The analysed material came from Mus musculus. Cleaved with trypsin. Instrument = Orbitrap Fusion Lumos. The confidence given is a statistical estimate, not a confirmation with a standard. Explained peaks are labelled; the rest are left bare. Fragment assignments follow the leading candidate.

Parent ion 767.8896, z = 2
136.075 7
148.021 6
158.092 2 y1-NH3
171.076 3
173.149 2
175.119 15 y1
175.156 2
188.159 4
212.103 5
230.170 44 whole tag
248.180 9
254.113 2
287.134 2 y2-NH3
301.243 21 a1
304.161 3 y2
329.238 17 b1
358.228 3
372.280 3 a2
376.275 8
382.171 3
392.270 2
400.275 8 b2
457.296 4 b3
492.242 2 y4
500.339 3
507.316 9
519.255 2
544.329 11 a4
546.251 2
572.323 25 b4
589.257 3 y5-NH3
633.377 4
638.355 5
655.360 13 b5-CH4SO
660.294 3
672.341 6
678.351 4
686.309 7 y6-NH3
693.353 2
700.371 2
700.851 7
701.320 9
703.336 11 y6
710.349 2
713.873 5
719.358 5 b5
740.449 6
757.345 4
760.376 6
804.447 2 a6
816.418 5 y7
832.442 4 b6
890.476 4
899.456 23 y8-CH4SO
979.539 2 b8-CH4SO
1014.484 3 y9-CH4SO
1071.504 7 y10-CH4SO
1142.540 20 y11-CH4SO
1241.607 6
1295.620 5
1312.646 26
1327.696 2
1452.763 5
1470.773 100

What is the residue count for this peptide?
Length: 12 residues.

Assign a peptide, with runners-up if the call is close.
(tmt)-VAGDM(ox)LPNSTER
Reliability: 0.99
Alternative assignments: none

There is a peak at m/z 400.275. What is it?
The ion b2 gives the peak at m/z 400.275; it corresponds to the first 2 residues (VA), charge 1+.

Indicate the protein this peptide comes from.
Poly(rC)-binding protein 1 (Pcbp1, P60335), residues 133 to 144; the same sequence is also encoded elsewhere (other genes: 2).

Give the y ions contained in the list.
y1, y2, y4, y6 and y7.